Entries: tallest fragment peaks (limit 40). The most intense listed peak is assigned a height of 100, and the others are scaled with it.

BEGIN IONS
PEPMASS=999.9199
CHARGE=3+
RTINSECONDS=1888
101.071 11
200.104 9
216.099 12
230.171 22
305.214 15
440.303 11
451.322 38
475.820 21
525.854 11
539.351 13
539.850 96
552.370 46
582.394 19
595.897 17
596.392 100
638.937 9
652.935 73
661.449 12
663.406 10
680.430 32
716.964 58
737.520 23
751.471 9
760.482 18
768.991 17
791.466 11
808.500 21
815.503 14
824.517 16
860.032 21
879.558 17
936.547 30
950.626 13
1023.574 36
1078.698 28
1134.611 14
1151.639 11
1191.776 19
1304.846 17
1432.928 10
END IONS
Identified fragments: [(451.322, "y1 +K[TMTpro]"), (552.370, "y2 +T"), (680.430, "y3 +Q"), (936.547, "y6 +GAQ"), (1023.574, "y7 +S"), (1151.639, "y8 +Q"), (737.520, "b1 +[TMTpro]-K[TMTpro]"), (440.303, "b3++ +AA"), (950.626, "b4 +A"), (475.820, "b4++"), (1078.698, "b5 +Q"), (539.850, "b5++"), (1191.776, "b6 +L"), (596.392, "b6++"), (652.935, "b7++ +L"), (1432.928, "b8 +Q"), (716.964, "b8++"), (760.482, "b9++ +S"), (824.517, "b10++ +Q"), (860.032, "b11++ +A"), (663.406, "y3-NH3"), (791.466, "y4-NH3"), (1134.611, "y8-NH3"), (751.471, "b9-H2O++"), (815.503, "b10-H2O++"), (200.104, "internal AQ"), (216.099, "internal QS"), (101.071, "Imm-Q"), (305.214, "cleaved tag")]
Proposed peptides:
1. [TMTpro]-K[TMTpro]AAAQLLQSQAQQSGAQQTK[TMTpro] | 0.99
Theoretical neutral mass: 2996.7189 Da; Precursor error: +6.3 ppm; Bond coverage: 16 of 19; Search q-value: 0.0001; Protein match: Septin-11 (Septin11, Q8C1B7); Residues the ladder does not order: G15-Q17

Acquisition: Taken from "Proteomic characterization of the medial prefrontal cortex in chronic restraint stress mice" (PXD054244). This one is from Mus musculus. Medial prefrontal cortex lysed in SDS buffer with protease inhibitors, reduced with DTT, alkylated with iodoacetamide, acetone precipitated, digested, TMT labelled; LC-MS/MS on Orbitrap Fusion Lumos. Sample conditions: material: medial prefrontal cortex. Protease: trypsin. Spectra from Orbitrap Fusion Lumos.